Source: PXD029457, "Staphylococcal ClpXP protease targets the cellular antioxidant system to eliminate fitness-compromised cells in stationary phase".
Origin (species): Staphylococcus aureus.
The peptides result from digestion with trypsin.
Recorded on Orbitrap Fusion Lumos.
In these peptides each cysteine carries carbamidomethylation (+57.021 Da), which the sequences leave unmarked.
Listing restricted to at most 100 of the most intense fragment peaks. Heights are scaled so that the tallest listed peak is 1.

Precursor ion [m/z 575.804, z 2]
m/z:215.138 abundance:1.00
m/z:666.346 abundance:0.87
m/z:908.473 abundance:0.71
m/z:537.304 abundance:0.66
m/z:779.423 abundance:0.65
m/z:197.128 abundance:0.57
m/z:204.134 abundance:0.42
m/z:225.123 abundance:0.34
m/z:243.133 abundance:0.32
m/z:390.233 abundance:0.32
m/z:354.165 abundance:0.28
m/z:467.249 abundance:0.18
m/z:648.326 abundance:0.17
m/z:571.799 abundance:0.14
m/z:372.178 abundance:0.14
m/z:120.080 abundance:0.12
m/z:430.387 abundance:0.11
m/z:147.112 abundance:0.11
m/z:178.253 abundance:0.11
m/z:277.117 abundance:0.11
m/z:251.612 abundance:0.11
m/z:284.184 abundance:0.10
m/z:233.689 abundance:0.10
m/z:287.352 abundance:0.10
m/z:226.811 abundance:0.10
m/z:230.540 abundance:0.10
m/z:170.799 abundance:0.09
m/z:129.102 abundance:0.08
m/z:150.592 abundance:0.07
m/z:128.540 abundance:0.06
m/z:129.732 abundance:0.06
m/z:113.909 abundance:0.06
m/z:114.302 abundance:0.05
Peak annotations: F immonium (120.080) | y1-H2O (129.102) | y1 (147.112) | y2 (204.134) | a2 (215.138) | b2-H2O (225.123) | b2 (243.133) | int EF (277.117) | b3-H2O (354.165) | b3 (372.178) | y4 (390.233) | b4-H2O (467.249) | y5 (537.304) | y6-H2O (648.326) | y6 (666.346) | y7 (779.423) | y8 (908.473)
Top hit: ELELEFSVGK
Reliability: almost certain
Also possible: -
Mods: none
Formula: C52H83N11O18
Theoretical neutral mass: 1149.5918 Da
Bond coverage: 7 of 9
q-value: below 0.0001
Observed mass: 1149.593 Da
Order not shown by the fragments: E1-L2, S7-V8